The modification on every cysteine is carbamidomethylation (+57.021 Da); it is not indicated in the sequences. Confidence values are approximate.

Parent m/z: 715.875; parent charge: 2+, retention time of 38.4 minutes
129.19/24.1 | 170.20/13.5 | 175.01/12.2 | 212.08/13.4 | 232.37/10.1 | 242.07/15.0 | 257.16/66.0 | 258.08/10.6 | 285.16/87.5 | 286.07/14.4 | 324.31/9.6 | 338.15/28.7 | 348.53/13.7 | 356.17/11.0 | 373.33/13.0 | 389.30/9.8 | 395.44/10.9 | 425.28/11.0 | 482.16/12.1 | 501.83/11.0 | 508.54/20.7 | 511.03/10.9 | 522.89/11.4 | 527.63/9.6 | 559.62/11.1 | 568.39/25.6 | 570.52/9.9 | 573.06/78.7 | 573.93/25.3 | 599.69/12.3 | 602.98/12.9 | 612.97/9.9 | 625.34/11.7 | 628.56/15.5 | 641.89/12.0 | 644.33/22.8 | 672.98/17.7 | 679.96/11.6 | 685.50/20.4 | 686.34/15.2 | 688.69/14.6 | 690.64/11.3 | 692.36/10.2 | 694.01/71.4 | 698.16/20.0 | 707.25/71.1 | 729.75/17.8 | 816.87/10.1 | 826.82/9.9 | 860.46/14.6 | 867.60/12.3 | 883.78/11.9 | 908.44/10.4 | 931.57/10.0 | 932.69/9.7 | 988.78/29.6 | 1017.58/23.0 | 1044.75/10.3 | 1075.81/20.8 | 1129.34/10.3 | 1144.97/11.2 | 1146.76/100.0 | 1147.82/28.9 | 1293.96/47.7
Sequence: HFASGAGITAETIR
How sure: 99%
Mods: none; Formula: C62H99N19O20; Monoisotopic mass: 1429.7314 Da; Share of listed intensity explained: 39%; Backbone bonds with an ion: 8 of 13; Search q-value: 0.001; Protein match: Glutamine-dependent NAD(+) synthetase (nadE, B7KN64); Protein's organism: Methylorubrum extorquens; Precursor neutral mass: 1429.735 Da
Marked peaks:
257.16  a(2)
285.16  b(2)
356.17  b(3)
389.30  y(3)
425.28  b(4)-H2O
628.56  b(7)
690.64  y(6)
707.25  precursor-H2O 2+
931.57  y(9)
988.78  y(10)
1075.81  y(11)
1146.76  y(12)
1147.82  y(12) isotope
1293.96  y(13)

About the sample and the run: The sample originates from Methylorubrum extorquens PA1. Experimental condition: strain: PA1; material: bacterial cells. Proteolysis was carried out with trypsin. Instrument = Orbitrap Fusion; fragmentation = HCD. Low-resolution MS/MS; allow 0.5 m/z on fragment masses.